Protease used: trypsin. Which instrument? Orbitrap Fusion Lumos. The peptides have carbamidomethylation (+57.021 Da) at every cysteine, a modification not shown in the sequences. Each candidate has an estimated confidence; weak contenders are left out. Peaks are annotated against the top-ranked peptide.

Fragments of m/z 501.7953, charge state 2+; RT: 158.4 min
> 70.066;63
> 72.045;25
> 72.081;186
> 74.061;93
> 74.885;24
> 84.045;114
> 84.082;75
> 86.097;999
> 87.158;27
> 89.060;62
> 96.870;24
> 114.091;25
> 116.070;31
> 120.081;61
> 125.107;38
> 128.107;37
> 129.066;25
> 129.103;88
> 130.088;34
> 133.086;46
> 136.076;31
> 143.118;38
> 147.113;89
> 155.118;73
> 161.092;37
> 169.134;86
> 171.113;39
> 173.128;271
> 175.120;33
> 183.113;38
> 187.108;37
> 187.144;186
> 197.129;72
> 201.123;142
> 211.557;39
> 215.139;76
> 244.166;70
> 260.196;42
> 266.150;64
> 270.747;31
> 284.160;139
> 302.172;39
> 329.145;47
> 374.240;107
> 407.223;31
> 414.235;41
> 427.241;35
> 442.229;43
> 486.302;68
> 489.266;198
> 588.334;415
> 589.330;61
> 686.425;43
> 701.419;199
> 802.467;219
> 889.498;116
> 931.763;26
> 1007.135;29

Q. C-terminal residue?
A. Lysine, K.

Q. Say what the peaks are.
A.
y1+	147.113
y2+	260.196
y3+	374.240
y4+	489.266
y5+	588.334
y6+	701.419
y7+	802.467
y8+	889.498
b2+	201.123
b3+	302.172
y1-H2O+	129.103
y1-NH3+	130.088
b2-H2O+	183.113
b3-H2O+	284.160
a2+	173.128
internal TL-CO	187.144
internal TL-H2O	197.129
internal TL	215.139
internal VDN	329.145
internal LVDN	442.229
V immonium	72.081
T immonium	74.061
K-NH3 immonium	84.082
L/I immonium	86.097

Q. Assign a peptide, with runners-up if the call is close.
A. LSTLVDNIK 0.99

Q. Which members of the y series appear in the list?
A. y1, y2, y3, y4, y5, y6, y7 and y8.

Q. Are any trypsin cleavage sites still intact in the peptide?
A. Zero missed sites.